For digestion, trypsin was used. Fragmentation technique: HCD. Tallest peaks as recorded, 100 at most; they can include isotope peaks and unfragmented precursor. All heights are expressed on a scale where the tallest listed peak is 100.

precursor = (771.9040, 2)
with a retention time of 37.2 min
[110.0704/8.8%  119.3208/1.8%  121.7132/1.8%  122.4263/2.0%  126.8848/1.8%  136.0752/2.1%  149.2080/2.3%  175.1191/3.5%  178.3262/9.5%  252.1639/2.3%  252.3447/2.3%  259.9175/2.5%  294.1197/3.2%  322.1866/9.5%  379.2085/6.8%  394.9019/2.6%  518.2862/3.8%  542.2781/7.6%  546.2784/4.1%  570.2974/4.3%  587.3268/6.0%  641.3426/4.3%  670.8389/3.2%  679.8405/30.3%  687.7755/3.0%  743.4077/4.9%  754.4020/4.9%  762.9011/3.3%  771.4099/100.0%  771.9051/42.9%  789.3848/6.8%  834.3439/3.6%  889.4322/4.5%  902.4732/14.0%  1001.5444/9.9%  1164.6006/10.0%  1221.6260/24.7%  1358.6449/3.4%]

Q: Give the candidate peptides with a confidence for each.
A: LAHGYVLSDQAVNR, 0.99

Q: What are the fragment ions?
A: 110.0704 imm H, 136.0752 imm Y, 175.1191 y1, 322.1866 b3, 379.2085 b4, 542.2781 b5, 570.2974 y5-NH3, 587.3268 y5, 641.3426 b6, 670.8389 y12-H2O 2+, 679.8405 y12 2+, 762.9011 prec-H2O 2+, 771.9051 prec 2+, 789.3848 y7, 902.4732 y8, 1001.5444 y9, 1164.6006 y10, 1221.6260 y11